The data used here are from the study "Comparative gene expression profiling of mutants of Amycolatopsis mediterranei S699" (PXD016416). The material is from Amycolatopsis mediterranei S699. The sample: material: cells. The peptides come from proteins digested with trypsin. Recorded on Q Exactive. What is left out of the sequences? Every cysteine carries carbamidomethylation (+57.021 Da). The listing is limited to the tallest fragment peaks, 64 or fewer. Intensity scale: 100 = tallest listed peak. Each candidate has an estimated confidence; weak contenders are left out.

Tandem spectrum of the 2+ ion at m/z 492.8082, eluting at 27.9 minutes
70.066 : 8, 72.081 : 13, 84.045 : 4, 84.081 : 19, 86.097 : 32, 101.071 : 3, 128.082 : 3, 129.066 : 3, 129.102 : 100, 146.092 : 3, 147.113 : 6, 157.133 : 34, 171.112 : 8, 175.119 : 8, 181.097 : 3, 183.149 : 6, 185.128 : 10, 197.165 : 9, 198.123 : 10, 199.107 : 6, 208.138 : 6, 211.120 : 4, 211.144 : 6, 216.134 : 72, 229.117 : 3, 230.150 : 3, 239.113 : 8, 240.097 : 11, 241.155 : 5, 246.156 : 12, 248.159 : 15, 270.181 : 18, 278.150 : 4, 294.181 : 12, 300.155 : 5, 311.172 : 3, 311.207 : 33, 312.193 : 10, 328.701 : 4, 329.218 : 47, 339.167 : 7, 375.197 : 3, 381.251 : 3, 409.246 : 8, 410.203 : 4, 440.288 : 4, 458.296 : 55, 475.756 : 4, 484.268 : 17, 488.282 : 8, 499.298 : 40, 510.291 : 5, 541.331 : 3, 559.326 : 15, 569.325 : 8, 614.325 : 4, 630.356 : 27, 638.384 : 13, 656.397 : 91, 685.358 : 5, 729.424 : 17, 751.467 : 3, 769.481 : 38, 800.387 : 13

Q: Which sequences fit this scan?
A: SKLPTPITK, 99%

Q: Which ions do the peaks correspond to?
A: y1-H2O (129.102), y6 (656.397), b2 (216.134), y4 (458.296), b3 (329.218), y7 (769.481), b3-H2O (311.207), immonium L/I (86.097), immonium K-NH3 (84.081), y2 (248.159), y6-H2O (638.384), b2-H2O (198.123), b3-NH3 (312.193), b4-NH3 (409.246), immonium P (70.066), b2-NH3 (199.107), internal LP-CO (183.149), y1 (147.113), internal LP (211.144), b5-NH3 (510.291), y4-H2O (440.288), y6++ (328.701), y7-H2O (751.467), y5-H2O (541.331), y2-H2O (230.150)

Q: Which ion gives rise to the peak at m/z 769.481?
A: m/z 769.481 corresponds to y7, i.e. the last 7 residues (LPTPITK), charge 1+.

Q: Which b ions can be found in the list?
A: b2 and b3.

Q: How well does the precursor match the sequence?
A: The error is +0.3 ppm, given a calculated m/z of 492.8080.